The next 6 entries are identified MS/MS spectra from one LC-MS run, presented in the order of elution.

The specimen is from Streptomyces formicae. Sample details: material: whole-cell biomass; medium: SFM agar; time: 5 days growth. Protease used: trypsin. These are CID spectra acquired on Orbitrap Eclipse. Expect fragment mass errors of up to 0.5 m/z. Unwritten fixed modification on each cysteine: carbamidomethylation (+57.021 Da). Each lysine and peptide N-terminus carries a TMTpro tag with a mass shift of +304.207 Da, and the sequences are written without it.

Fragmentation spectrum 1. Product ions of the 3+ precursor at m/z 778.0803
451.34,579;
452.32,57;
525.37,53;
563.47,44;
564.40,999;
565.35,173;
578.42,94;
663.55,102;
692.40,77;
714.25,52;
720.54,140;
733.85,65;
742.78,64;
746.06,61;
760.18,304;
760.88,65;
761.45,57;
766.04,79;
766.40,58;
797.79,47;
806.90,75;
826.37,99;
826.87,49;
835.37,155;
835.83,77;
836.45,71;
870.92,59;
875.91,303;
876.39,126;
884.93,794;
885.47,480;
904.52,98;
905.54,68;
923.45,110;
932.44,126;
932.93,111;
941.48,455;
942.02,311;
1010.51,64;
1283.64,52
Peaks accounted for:
y1: 451.34
y2: 564.40
y3: 663.55
y4: 720.54
y9++: 525.37
b3: 578.42
b4: 692.40
b7: 923.45
b8: 1010.51
b11: 1283.64
b13++: 714.25
b14++: 742.78
b16++: 806.90
b17++: 835.37
b18++: 884.93
b19++: 941.48
b5-H2O: 761.45
b14-H2O++: 733.85
b16-H2O++: 797.79
b17-H2O++: 826.37
b18-H2O++: 875.91
b19-H2O++: 932.44
y1 iso1: 452.32
y2 iso1: 565.35
Rank 1: SSVNSGSSGTDGSGAGGVIK 0.99

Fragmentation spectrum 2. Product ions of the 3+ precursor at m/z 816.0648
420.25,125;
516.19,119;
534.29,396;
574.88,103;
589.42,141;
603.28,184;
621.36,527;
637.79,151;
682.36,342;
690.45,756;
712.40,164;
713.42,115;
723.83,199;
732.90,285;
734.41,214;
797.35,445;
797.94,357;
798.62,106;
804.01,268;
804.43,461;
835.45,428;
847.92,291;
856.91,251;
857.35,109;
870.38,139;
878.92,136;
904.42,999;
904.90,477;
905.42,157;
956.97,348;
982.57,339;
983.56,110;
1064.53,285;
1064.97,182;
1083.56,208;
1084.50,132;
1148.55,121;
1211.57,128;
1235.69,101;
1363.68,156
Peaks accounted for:
y4: 420.25
y5: 534.29
y6: 621.36
y7: 734.41
y8: 835.45
y9: 982.57
y10: 1083.56
y12: 1211.57
y17++: 878.92
b4: 589.42
b5: 690.45
b9: 1148.55
b9++: 574.88
b10: 1235.69
b12: 1363.68
b12++: 682.36
b13++: 732.90
b15++: 856.91
b17++: 956.97
b19++: 1064.53
y5-H2O: 516.19
y6-H2O: 603.28
b11-H2O++: 637.79
b13-H2O++: 723.83
b14-H2O++: 797.35
b15-H2O++: 847.92
b16-H2O++: 904.42
y17-NH3++ or y17-H2O++: 870.38
y9 iso1: 983.56
y10 iso1: 1084.50
Rank 1: GGGLTPDDMSGATFTISNTGSR 0.99

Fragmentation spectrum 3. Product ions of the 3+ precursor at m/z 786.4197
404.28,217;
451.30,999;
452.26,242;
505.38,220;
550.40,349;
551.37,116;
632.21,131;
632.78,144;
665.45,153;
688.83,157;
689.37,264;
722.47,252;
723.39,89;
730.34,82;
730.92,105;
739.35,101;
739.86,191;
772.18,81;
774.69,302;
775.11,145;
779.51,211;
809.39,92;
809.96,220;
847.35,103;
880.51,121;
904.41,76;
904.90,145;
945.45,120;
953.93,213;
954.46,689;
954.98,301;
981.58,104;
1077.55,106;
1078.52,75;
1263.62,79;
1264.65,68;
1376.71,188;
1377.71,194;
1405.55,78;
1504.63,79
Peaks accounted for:
y1: 451.30
y2: 550.40
y3: 665.45
y4: 722.47
y5: 779.51
y6: 880.51
y7: 981.58
b1: 404.28
b2: 505.38
b8: 1077.55
b9: 1263.62
b9++: 632.78
b10: 1376.71
b10++: 688.83
b11++: 739.86
b15++: 904.90
b16++: 954.46
y10-H2O: 1377.71
b11-H2O++: 730.34
b13-H2O++: 809.39
y1 iso1: 452.26
y2 iso1: 551.37
y4 iso1: 723.39
b8 iso1: 1078.52
b9 iso1: 1264.65
Rank 1: VTPSEGSDWLTTGGDVK 0.99

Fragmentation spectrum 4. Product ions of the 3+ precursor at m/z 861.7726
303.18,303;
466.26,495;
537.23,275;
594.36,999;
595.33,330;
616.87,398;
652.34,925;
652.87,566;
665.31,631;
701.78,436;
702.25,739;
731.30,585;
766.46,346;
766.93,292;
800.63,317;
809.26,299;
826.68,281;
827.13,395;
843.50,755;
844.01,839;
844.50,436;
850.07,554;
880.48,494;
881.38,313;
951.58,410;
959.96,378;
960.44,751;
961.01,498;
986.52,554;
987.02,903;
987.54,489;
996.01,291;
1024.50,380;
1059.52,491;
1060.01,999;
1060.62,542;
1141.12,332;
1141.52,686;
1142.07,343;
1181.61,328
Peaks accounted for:
y3: 303.18
y4: 466.26
y5: 537.23
y6: 594.36
y8: 766.46
y9: 880.48
y10: 951.58
y12: 1181.61
b17++: 1024.50
b18++: 1060.01
b19++: 1141.52
b13-H2O++: 843.50
y7 or b3: 665.31
y19++ or b15++: 959.96
b6-H2O or b16-H2O++: 986.52
y6 iso1: 595.33
y9 iso1: 881.38
Rank 1: ISCPELDLAVETANTAGAYGAR 0.90

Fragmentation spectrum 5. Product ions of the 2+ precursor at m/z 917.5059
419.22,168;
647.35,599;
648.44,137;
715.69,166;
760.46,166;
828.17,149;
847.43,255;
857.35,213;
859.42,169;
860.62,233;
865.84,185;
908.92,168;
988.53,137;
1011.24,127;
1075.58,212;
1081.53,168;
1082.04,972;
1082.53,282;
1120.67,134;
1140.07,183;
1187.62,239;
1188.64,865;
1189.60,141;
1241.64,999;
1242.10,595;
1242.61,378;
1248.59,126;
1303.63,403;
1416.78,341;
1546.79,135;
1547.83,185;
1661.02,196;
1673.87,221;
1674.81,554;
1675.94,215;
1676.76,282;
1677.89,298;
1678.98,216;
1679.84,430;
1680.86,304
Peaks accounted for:
y10: 1187.62
b1: 419.22
b3: 647.35
b4: 760.46
b5: 859.42
b6: 988.53
b11: 1546.79
b3 iso1: 648.44
Rank 1: NIDLVEMQGLEIR 0.90

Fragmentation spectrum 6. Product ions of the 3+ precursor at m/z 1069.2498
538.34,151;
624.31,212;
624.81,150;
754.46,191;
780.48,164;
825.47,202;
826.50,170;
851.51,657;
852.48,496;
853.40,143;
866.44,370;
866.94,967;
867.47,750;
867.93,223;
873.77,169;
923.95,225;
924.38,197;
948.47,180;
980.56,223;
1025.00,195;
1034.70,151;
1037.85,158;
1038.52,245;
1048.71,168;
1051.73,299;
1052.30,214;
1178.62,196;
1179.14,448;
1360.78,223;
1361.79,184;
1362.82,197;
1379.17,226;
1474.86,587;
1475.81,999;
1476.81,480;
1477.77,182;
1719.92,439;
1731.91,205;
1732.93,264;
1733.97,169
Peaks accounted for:
y2: 538.34
y4: 754.46
y5: 825.47
y13: 1731.91
y13++: 866.94
y14++: 923.95
y19++: 1178.62
b5: 780.48
b6: 851.51
b7: 948.47
b10++: 624.31
b11: 1360.78
b12: 1474.86
b11 iso1: 1361.79
y13 iso1: 1732.93
Rank 1: SSSITAPEGIINPPIDELLEATDSK 0.90